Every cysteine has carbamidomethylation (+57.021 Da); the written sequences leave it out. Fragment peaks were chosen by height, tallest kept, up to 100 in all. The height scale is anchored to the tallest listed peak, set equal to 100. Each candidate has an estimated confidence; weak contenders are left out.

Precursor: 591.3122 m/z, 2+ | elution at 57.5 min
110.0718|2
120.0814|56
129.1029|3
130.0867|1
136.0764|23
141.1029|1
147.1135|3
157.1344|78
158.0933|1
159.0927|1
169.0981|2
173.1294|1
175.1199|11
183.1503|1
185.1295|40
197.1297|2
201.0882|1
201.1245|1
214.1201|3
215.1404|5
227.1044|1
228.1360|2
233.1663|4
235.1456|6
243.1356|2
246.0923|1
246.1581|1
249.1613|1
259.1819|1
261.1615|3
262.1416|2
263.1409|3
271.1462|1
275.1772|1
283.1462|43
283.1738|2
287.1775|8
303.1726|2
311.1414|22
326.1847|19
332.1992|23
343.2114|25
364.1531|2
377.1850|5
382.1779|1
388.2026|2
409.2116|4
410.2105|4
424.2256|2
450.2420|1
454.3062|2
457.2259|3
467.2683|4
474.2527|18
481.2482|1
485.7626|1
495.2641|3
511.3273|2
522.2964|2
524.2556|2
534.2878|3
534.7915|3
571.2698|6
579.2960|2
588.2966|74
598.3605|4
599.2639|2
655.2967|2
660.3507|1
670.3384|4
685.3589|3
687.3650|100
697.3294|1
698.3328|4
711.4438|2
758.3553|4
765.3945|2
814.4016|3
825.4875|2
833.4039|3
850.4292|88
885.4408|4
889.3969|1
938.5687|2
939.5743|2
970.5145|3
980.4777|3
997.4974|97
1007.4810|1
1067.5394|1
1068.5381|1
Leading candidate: AIFYVNMPAR
Confidence: almost certain, 99%
Mods: none
Elemental formula: C55H84N14O13S
Calculated monoisotopic mass: 1180.6063 Da
Matched intensity: 87%
Protein: Fetuin-B (FETUB, A0A6J2CI66)
Neutral mass: 1180.610 Da
Order taken from the database: A1-I2
What each peak is: 175.1199 [y1 +R] | 246.1581 [y2 +A] | 343.2114 [y3 +P] | 474.2527 [y4 +M] | 588.2966 [y5 +N] | 687.3650 [y6 +V] | 850.4292 [y7 +Y] | 997.4974 [y8 +F] | 185.1295 [b2 +AI] | 332.1992 [b3 +F] | 495.2641 [b4 +Y] | 158.0933 [y1-17] | 326.1847 [y3-17] | 457.2259 [y4-17] | 571.2698 [y5-17] | 670.3384 [y6-17] | 833.4039 [y7-17] | 980.4777 [y8-17] | 157.1344 [a2] | 467.2683 [a4] | 141.1029 [int. PA-28] | 169.0981 [int. PA] | 214.1201 [int. VN] | 233.1663 [int. IF-28] | 235.1456 [int. YV-28] | 246.0923 [int. NM] | 261.1615 [int. IF] | 263.1409 [int. YV] | 283.1462 [int. FY-28] | 311.1414 [int. FY] | 377.1850 [int. YVN] | 410.2105 [int. FYV] | 424.2256 [int. IFY] | 524.2556 [int. FYVN] | 120.0814 [imm. F] | 136.0764 [imm. Y]
Probably co-isolated: KMGAPESGMAEYLFDK, 3+, precursor 591.95. Ions: 147.1135 [y1] | 262.1416 [y2] | 388.2026 [b4] | 409.2116 [y3] | 522.2964 [y4] | 685.3589 [y5] | 758.3553 [b8] | 814.4016 [y6] | 885.4408 [y7] | 889.3969 [b9]

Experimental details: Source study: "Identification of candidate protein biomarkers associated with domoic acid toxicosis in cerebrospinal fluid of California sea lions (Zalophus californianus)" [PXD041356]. The sample was sourced from Zalophus californianus. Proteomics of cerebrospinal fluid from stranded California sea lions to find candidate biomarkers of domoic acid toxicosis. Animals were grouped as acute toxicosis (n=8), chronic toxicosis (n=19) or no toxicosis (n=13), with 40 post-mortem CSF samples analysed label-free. Experimental condition: material: cerebrospinal fluid; setting: stranded animals in rehabilitation, collected post-mortem. Protein digestion was performed with trypsin. Tandem mass spectra were obtained on Orbitrap Fusion Lumos.